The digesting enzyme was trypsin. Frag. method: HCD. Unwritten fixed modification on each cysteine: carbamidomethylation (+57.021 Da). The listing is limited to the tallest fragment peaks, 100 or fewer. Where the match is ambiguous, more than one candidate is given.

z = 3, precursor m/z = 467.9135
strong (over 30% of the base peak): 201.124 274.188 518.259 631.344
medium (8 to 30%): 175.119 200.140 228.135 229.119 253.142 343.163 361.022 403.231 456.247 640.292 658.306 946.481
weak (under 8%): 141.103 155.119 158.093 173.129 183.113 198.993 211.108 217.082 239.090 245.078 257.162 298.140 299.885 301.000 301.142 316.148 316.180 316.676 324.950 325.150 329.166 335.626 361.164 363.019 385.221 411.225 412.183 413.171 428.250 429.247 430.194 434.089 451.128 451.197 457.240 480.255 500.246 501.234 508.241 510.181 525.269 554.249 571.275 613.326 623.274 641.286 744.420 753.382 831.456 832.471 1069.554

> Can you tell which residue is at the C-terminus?
Arginine, i.e. R.

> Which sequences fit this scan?
#1 NLDLDSIIDEVR - 0.99

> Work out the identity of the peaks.
ion	m/z
y1-17	158.093
internal-SI-28	173.129
y1	175.119
internal-SI-18	183.113
a2	200.140
internal-SI	201.124
b2-17	211.108
internal-DE-28	217.082
b2	228.135
internal-LD	229.119
internal-DE	245.078
y2-17	257.162
y2	274.188
b3-18	325.150
b3	343.163
y3-18	385.221
y3	403.231
a4	428.250
b4	456.247
y4-18	500.246
y4-17	501.234
y4	518.259
b5-17	554.249
b5	571.275
y5	631.344
b6-18	640.292
b6-17	641.286
b6	658.306
b7-18	753.382
y7	831.456
y8	946.481

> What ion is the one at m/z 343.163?
Ion b3 is the peak at m/z 343.163: the first 3 residues (NLD), charge 1+.

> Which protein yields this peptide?
Keratin, type II cytoskeletal 71 (KRT71, Q3SY84), residues 294 to 305.

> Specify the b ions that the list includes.
b2, b3, b4, b5 and b6.

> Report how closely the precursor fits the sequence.
Compared with the calculated m/z (467.9122), the error amounts to +2.8 ppm.